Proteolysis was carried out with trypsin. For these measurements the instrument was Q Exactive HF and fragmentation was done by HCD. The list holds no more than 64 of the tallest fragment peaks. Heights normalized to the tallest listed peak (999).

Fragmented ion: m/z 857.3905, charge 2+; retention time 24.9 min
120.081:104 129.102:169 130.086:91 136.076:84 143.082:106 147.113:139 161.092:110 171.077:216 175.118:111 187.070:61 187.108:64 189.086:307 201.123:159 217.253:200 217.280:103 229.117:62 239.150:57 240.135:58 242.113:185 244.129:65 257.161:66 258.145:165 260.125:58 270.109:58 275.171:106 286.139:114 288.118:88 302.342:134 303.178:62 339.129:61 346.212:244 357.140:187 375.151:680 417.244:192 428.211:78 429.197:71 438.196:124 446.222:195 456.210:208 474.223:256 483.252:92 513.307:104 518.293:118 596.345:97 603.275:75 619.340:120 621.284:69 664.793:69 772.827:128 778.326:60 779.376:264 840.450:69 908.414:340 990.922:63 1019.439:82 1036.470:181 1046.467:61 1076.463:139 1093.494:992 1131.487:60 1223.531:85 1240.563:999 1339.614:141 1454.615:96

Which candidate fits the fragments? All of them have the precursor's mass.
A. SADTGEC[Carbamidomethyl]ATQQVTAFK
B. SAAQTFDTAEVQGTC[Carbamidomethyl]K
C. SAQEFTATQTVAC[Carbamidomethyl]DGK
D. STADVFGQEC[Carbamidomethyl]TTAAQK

D
Matched b and y ions by option: 3 for A, 1 for B, 1 for C and 17 for D.

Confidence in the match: 99%
Ion assignments:
- 147.113: y1
- 275.171: y2
- 346.212: y3
- 417.244: y4
- 518.293: y5
- 619.340: y6
- 779.376: y7
- 908.414: y8
- 1036.470: y9
- 1093.494: y10
- 1240.563: y11
- 1339.614: y12
- 189.086: b2
- 260.125: b3
- 375.151: b4
- 474.223: b5
- 621.284: b6
- 129.102: y1-H2O
- 130.086: y1-NH3
- 257.161: y2-H2O
- 258.145: y2-NH3
- 1019.439: y9-NH3
- 1076.463: y10-NH3
- 1223.531: y11-NH3
- 171.077: b2-H2O
- 242.113: b3-H2O
- 357.140: b4-H2O
- 456.210: b5-H2O
- 603.275: b6-H2O
- 161.092: a2
- 446.222: a5
- 143.082: AA internal
- 187.070: AD internal
- 244.129: TAA internal
- 270.109: TAD-H2O internal
- 286.139: ADV internal
- 288.118: TAD internal
- 120.081: immonium F